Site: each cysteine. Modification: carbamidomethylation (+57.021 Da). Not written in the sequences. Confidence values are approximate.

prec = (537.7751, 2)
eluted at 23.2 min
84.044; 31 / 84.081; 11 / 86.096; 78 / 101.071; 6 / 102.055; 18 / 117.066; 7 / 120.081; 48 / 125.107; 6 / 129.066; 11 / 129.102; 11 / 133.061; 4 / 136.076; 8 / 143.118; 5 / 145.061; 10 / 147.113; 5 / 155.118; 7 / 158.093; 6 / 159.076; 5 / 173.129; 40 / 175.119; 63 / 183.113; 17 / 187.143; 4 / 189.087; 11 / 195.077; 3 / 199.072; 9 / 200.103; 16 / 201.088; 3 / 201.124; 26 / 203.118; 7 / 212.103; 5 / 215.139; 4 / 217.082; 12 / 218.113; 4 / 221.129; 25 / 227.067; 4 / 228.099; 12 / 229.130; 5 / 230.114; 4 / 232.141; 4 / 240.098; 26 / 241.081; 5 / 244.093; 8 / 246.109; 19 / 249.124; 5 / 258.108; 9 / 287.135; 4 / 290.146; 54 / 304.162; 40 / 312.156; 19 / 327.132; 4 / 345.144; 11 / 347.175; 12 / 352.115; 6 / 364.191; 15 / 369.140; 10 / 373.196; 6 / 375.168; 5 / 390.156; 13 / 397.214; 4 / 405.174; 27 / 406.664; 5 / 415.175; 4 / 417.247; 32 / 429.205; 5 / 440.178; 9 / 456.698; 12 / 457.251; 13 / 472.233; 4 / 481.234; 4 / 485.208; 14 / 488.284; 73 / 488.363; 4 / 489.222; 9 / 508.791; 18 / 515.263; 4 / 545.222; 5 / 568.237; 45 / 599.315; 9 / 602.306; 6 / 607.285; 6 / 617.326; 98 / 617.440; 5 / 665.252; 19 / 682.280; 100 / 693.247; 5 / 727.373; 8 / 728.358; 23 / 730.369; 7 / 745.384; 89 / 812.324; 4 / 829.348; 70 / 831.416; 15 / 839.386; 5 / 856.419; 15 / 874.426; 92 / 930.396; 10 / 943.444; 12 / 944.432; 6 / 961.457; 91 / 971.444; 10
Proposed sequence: LSEQEAIER 99%
PTMs: none
Molecular formula: C44H75N13O18
Monoisotopic mass: 1073.5353 Da
Precursor mass error: +0.3 ppm
Matched intensity: 56%
Observed mass: 1073.536 Da
Order not fixed by the main ion series: none
Fragment annotation: immonium E-H2O 84.044, immonium L/I 86.096, immonium Q 101.071, immonium E 102.055, y1-NH3 158.093, a2 173.129, y1 175.119, b2-H2O 183.113, int(SE-CO) 189.087, int(SE-H2O) 199.072, int(EA) 201.088, b2 201.124, int(SE) 217.082, int(EQ-CO) 230.114, int(EQ-H2O) 240.098, int(EQ) 258.108, y2-NH3 287.135, y2 304.162, b3-H2O 312.156, int(SEQ-H2O) 327.132, int(SEQ) 345.144, y6-H2O(2+) 364.191, y6(2+) 373.196, y3 417.247, y7-NH3(2+) 429.205, y8-H2O(2+) 472.233, y8(2+) 481.234, y4 488.284, y5-H2O 599.315, y5 617.326, y6-H2O 727.373, y6-NH3 728.358, y6 745.384, y7-H2O 856.419, y7 874.426, y8-H2O 943.444, y8-NH3 944.432, y8 961.457

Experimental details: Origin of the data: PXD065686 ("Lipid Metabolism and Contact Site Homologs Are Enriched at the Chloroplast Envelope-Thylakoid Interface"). The origin of the sample is Lathyrus oleraceus. Recorded for this sample: material: chloroplast membrane fraction; extract: sucrose gradient membrane fraction, in-gel tryptic digest. The proteins underwent trypsin digestion. Instrument: Orbitrap Eclipse.